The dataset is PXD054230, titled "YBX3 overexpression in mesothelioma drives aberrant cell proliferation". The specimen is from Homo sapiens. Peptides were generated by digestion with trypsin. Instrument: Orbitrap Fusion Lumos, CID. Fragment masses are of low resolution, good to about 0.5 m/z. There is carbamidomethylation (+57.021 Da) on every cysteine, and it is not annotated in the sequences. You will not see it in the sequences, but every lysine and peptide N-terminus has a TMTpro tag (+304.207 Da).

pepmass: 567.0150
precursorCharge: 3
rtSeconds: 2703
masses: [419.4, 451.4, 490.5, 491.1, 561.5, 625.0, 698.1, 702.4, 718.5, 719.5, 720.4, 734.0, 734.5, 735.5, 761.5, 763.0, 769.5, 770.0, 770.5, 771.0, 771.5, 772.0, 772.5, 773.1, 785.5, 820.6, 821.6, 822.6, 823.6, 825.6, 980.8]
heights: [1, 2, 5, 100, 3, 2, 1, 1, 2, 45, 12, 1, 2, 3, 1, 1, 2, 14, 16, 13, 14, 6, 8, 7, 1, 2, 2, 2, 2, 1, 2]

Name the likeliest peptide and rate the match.
1. NQGDPKK (90%)

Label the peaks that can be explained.
y1 (451.4); y3^2+ (491.1); b4 (719.5); b4 M+1 (720.4)

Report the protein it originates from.
Nucleolin (NCL, P19338), residues 10 to 16.